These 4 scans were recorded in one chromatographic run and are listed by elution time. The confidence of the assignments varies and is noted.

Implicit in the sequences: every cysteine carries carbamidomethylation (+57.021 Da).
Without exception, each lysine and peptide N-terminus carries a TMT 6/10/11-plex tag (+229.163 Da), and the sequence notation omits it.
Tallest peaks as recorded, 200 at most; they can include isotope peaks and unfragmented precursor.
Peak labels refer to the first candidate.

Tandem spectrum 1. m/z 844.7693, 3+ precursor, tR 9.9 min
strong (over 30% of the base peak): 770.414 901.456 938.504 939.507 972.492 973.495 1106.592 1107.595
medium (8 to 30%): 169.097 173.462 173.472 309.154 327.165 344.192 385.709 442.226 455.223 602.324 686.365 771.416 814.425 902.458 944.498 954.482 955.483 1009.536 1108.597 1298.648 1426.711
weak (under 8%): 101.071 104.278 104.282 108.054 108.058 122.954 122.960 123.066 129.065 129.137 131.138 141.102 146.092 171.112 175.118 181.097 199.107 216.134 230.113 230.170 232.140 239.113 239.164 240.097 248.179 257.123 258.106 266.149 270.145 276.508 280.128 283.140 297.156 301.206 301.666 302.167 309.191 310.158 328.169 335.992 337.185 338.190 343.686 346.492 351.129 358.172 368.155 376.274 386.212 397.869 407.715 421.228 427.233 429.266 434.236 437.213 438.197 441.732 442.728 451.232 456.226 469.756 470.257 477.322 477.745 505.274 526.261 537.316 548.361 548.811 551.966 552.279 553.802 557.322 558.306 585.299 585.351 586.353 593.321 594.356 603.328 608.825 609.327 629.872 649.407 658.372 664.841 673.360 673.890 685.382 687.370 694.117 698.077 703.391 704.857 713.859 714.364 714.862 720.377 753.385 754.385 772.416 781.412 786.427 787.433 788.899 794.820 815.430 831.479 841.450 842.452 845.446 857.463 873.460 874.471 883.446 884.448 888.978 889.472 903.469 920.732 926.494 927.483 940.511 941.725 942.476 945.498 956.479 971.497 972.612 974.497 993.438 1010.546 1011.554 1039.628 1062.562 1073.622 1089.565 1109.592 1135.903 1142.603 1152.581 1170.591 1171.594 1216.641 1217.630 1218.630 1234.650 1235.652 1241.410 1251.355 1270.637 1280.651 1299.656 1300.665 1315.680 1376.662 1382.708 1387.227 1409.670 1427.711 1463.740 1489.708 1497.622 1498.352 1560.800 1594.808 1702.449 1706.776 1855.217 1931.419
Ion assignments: 175.12: y1 +R, 232.14: y2 +G, 434.24: y4 +TT, 505.27: y5 +A, 602.32: y6 +P, 301.67: y6++, 673.36: y7 +A, 337.19: y7++, 770.41: y8 +P, 385.71: y8++, 841.45: y9 +A, 421.23: y9++, 938.50: y10 +P, 469.76: y10++, 1009.54: y11 +A, 1106.59: y12 +P, 553.80: y12++, 1234.65: y13 +Q, 1560.80: y16 +PTQ, 301.21: b1 +A, 429.27: b2 +Q, 558.31: b3 +Q[Deamidated], 686.37: b4 +Q, 814.43: b5 +Q, 901.46: b6 +S, 972.49: b7 +A, 1170.59: b9 +PT, 1298.65: b10 +Q, 1426.71: b11 +Q, 1594.81: b13 +PA, 108.06: y2-NH3++, 585.30: y6-NH3, 753.39: y8-NH3, 1089.57: y12-NH3, 1216.64: y13-H2O, 1217.63: y13-NH3, 608.83: y13-H2O++, 883.45: b6-H2O, 954.48: b7-H2O, 1152.58: b9-H2O, 1280.65: b10-H2O, 1409.67: b11-NH3, 658.37: a4, 786.43: a5, 873.46: a6, 944.50: a7, 1142.60: a9, 141.10: internal AP-CO, 169.10: internal AP, 171.11: internal PT-CO, 181.10: internal PT-H2O, 199.11: internal PT, 230.11: internal TQ, 257.12: internal QQ, 258.11: internal QQ[Deamidated], 266.15: internal PAP, 270.15: internal APT, 297.16: internal QPA, 309.15: internal PTQ-H2O, 327.17: internal PTQ, 358.17: internal TQQ, 455.22: internal PTQQ, 552.28: internal PTQQP, 101.07: imm Q, 230.17: tag ion, 129.14: tag reporter, 131.14: tag reporter, 302.17: y6++ 13C, 310.16: internal PTQ-H2O 13C, 328.17: internal PTQ 13C, 386.21: y8++ 13C, 456.23: internal PTQQ 13C, 470.26: y10++ 13C, 603.33: y6 13C, 609.33: y13-H2O++ 13C, 687.37: b4 13C, 771.42: y8 13C, 772.42: y8 13C2, 787.43: a5 13C, 815.43: b5 13C, 842.45: y9 13C, 884.45: b6-H2O 13C, 902.46: b6 13C, 903.47: b6 13C2, 939.51: y10 13C, 940.51: y10 13C2, 945.50: a7 13C, 955.48: b7-H2O 13C, 956.48: b7-H2O 13C2, 973.50: b7 13C, 974.50: b7 13C2, 1010.55: y11 13C, 1011.55: y11 13C2, 1107.60: y12 13C, 1108.60: y12 13C2, 1109.59: y12 13C3, 1171.59: b9 13C, 1218.63: y13-NH3 13C, 1235.65: y13 13C, 1299.66: b10 13C, 1300.67: b10 13C2, 1427.71: b11 13C
ID: AQQ[Deamidated]QQSAPTQQPAPAPAPATTGR [more likely than not]; alternatively AQQQ[Deamidated]QSAPTQQPAPAPAPATTGR [less likely]

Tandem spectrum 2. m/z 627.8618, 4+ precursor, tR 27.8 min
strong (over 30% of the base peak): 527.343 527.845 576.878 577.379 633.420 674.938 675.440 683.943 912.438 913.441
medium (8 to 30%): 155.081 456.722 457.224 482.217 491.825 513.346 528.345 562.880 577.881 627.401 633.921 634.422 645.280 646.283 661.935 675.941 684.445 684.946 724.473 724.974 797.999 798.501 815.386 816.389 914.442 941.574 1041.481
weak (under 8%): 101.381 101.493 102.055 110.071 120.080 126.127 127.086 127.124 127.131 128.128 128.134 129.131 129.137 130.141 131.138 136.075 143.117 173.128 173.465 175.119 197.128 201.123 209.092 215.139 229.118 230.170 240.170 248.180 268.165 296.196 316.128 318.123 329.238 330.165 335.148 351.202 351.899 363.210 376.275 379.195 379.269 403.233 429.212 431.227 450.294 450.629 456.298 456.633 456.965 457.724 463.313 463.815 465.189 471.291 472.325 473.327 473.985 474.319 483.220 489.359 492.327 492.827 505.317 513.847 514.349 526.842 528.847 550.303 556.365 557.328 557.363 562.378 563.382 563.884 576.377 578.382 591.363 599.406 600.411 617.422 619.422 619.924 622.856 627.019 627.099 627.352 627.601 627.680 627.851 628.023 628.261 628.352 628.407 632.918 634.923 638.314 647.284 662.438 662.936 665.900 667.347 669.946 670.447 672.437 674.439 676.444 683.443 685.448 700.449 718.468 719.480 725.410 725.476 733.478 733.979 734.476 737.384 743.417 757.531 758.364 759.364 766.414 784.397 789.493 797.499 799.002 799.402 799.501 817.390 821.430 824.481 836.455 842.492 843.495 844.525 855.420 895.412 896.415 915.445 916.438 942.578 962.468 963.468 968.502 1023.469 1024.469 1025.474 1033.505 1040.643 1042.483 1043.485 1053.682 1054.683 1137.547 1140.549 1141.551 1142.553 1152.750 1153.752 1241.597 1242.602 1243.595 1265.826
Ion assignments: 175.12: y1 +R, 335.15: y2 +C, 482.22: y3 +F, 645.28: y4 +Y, 758.36: y5 +I, 815.39: y6 +G, 912.44: y7 +P, 456.72: y7++, 1041.48: y8 +E, 1140.55: y9 +V, 1241.60: y10 +T, 757.53: b3 +GKL, 379.27: b3++, 463.31: b5++ +PA, 491.83: b6++ +G, 1053.68: b7 +A, 527.34: b7++, 1152.75: b8 +V, 576.88: b8++, 1265.83: b9 +I, 633.42: b9++, 683.94: b10++ +T, 733.48: b11++ +V, 798.00: b12++ +E, 318.12: y2-NH3, 465.19: y3-NH3, 895.41: y7-NH3, 1023.47: y8-H2O, 674.94: b10-H2O++, 724.47: b11-H2O++, 789.49: b12-NH3++, 622.86: precursor-H2O++++, 127.09: internal PG-CO, 155.08: internal PG, 173.13: internal TV-CO, 197.13: internal IT-H2O, 201.12: internal TV, 215.14: internal IT, 229.12: internal VE, 268.17: internal PGI, 330.17: internal TVE, 431.23: internal PGIY, 102.06: imm E, 120.08: imm F, 136.08: imm Y, 230.17: tag ion, 126.13: tag reporter, 127.12: tag reporter, 127.13: tag reporter, 128.13: tag reporter, 128.13: tag reporter, 129.13: tag reporter, 129.14: tag reporter, 130.14: tag reporter, 131.14: tag reporter, 457.22: y7++ 13C, 457.72: y7++ 13C2, 463.82: b5++ 13C, 483.22: y3 13C, 492.33: b6++ 13C, 492.83: b6++ 13C2, 527.85: b7++ 13C, 528.35: b7++ 13C2, 528.85: b7++ 13C3, 577.38: b8++ 13C, 577.88: b8++ 13C2, 578.38: b8++ 13C3, 633.92: b9++ 13C, 634.42: b9++ 13C2, 634.92: b9++ 13C3, 646.28: y4 13C, 647.28: y4 13C2, 675.44: b10-H2O++ 13C, 675.94: b10-H2O++ 13C2, 676.44: b10-H2O++ 13C3, 684.45: b10++ 13C, 684.95: b10++ 13C2, 685.45: b10++ 13C3, 724.97: b11-H2O++ 13C, 725.48: b11-H2O++ 13C2, 733.98: b11++ 13C, 734.48: b11++ 13C2, 759.36: y5 13C, 798.50: b12++ 13C, 799.00: b12++ 13C2, 799.50: b12++ 13C3, 816.39: y6 13C, 817.39: y6 13C2, 896.42: y7-NH3 13C, 913.44: y7 13C, 914.44: y7 13C2, 915.45: y7 13C3, 1024.47: y8-H2O 13C, 1025.47: y8-H2O 13C2, 1042.48: y8 13C, 1043.49: y8 13C2, 1054.68: b7 13C, 1141.55: y9 13C, 1142.55: y9 13C2, 1153.75: b8 13C, 1242.60: y10 13C, 1243.60: y10 13C2
ID: GKLPAGAVITVEPGIYFCR selected as M+2 [almost certain]

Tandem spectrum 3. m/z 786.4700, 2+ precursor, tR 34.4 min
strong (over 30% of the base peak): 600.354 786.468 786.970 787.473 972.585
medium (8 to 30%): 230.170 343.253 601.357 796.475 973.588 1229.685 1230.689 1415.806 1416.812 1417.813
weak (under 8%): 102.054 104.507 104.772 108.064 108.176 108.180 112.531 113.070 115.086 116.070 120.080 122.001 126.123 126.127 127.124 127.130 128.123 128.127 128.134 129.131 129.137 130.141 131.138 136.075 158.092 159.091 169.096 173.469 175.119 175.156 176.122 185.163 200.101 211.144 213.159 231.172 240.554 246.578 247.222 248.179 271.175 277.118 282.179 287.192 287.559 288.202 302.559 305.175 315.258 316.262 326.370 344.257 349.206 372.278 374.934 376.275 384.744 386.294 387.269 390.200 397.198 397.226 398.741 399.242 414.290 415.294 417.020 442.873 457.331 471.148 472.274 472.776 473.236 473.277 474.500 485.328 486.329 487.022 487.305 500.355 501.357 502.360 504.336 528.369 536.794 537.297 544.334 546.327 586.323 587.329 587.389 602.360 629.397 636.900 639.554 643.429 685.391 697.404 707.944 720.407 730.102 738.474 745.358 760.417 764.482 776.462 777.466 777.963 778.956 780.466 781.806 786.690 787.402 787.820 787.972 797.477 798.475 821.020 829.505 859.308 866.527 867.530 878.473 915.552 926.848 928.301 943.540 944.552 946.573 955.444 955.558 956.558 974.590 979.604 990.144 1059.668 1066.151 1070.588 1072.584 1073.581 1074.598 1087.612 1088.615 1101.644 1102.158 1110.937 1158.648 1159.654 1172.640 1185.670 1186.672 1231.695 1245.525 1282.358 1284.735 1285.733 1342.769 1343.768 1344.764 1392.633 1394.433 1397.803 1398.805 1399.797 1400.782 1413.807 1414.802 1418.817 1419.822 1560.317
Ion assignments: 175.12: y1 +R, 288.20: y2 +L, 387.27: y3 +V, 500.36: y4 +L, 629.40: y5 +Q[Deamidated], 776.46: y6 +F, 972.59: y8 +PV, 1087.61: y9 +D, 1158.65: y10 +A, 1229.69: y11 +A, 343.25: b1 +I, 414.29: b2 +A, 485.33: b3 +A, 600.35: b4 +D, 697.40: b5 +P, 796.48: b6 +V, 943.54: b7 +F, 1072.58: b8 +Q[Deamidated], 1185.67: b9 +L, 1284.74: b10 +V, 158.09: y1-NH3, 271.18: y2-NH3, 955.56: y8-NH3, 1070.59: y9-NH3, 315.26: a1, 386.29: a2, 457.33: a3, 915.55: a7, 777.47: precursor-H2O++, 786.47: precursor++, 185.16: internal LV-CO, 213.16: internal LV, 277.12: internal FQ[Deamidated], 390.20: internal FQ[Deamidated]L, 473.24: internal PVFQ[Deamidated], 586.32: internal PVFQ[Deamidated]L, 685.39: internal PVFQ[Deamidated]LV, 120.08: imm F, 230.17: tag ion, 126.12: tag reporter, 126.13: tag reporter, 127.12: tag reporter, 127.13: tag reporter, 128.12: tag reporter, 128.13: tag reporter, 128.13: tag reporter, 129.13: tag reporter, 129.14: tag reporter, 130.14: tag reporter, 131.14: tag reporter, 176.12: y1 13C, 231.17: tag ion 13C, 316.26: a1 13C, 344.26: b1 13C, 415.29: b2 13C, 486.33: b3 13C, 501.36: y4 13C, 601.36: b4 13C, 602.36: b4 13C2, 777.96: precursor-H2O++ 13C, 786.97: precursor++ 13C, 787.47: precursor++ 13C2, 787.97: precursor++ 13C3, 797.48: b6 13C, 798.48: b6 13C2, 944.55: b7 13C, 956.56: y8-NH3 13C, 973.59: y8 13C, 974.59: y8 13C2, 1073.58: b8 13C, 1088.62: y9 13C, 1159.65: y10 13C, 1186.67: b9 13C, 1230.69: y11 13C, 1231.70: y11 13C2, 1285.73: b10 13C
ID: IAADPVFQ[Deamidated]LVLR [almost certain]

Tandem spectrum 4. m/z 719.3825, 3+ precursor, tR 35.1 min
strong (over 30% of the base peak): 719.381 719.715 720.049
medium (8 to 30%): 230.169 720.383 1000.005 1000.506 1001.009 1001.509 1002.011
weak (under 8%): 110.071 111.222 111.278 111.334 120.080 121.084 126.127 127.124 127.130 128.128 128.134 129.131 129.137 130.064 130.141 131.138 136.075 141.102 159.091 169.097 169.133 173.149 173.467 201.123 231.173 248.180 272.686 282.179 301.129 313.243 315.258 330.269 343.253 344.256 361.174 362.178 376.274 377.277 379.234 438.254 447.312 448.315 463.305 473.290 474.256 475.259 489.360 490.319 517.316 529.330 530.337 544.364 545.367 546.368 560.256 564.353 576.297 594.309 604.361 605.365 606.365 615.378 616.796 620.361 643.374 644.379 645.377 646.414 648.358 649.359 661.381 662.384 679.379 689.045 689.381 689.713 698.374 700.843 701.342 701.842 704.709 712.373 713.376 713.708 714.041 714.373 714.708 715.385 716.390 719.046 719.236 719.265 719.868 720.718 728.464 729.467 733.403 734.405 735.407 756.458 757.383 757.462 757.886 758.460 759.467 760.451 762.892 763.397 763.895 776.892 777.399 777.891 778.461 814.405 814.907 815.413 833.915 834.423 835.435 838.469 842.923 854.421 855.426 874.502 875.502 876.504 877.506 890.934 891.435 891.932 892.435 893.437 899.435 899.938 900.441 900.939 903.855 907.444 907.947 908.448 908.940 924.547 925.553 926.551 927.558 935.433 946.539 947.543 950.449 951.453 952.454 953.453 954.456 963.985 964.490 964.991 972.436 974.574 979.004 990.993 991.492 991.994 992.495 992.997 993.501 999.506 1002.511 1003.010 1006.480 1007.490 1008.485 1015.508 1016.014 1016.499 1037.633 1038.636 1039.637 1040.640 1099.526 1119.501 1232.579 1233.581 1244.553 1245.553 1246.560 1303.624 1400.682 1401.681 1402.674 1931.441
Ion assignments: 376.27: y1 +K, 490.32: y2 +N, 604.36: y3 +N, 972.44: y6 +GCE[Cation:Na], 1119.50: y7 +F, 560.26: y7++, 1232.58: y8 +L, 616.80: y8++, 1303.62: y9 +A, 1400.68: y10 +P, 700.84: y10++, 757.38: y11++ +L, 814.41: y12++ +N, 907.44: y13++ +W, 343.25: b1 +L, 529.33: b2 +W, 643.37: b3 +N, 756.46: b4 +L, 924.55: b6 +PA, 1037.63: b7 +L, 473.29: y2-NH3, 315.26: a1, 615.38: a3, 728.46: a4, 713.38: precursor-H2O+++, 713.71: precursor-NH3+++, 719.38: precursor+++, 282.18: internal LPA, 120.08: imm F, 159.09: imm W, 230.17: tag ion, 126.13: tag reporter, 127.12: tag reporter, 127.13: tag reporter, 128.13: tag reporter, 128.13: tag reporter, 129.13: tag reporter, 129.14: tag reporter, 130.14: tag reporter, 131.14: tag reporter, 121.08: imm F 13C, 231.17: tag ion 13C, 344.26: b1 13C, 377.28: y1 13C, 530.34: b2 13C, 605.37: y3 13C, 606.37: y3 13C2, 644.38: b3 13C, 645.38: b3 13C2, 701.34: y10++ 13C, 701.84: y10++ 13C2, 714.04: precursor-NH3+++ 13C, 714.37: precursor-NH3+++ 13C2, 714.71: precursor-NH3+++ 13C3, 719.72: precursor+++ 13C, 720.05: precursor+++ 13C2, 720.38: precursor+++ 13C3, 729.47: a4 13C, 757.46: b4 13C, 757.89: y11++ 13C, 758.46: b4 13C2, 759.47: b4 13C3, 814.91: y12++ 13C, 815.41: y12++ 13C2, 907.95: y13++ 13C, 908.45: y13++ 13C2, 925.55: b6 13C, 926.55: b6 13C2, 927.56: b6 13C3, 1233.58: y8 13C, 1401.68: y10 13C, 1402.67: y10 13C2
ID: LWNLPALFGCENNK with a sodium ion in place of a proton (+21.982 Da) (unlocalised) [highly likely]

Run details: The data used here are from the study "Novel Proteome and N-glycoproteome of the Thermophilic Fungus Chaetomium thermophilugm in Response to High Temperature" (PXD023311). Species of origin: Thermochaetoides thermophila. Experimental condition: strain: CGMCC 3.17990; material: mycelium; medium: CCM medium; time: 3 days growth; temperature: 30, 50 and 55 °C mixed in one TMT set; fraction: 11. The digestion used trypsin. Recorded with HCD fragmentation (instrument: Q Exactive Plus).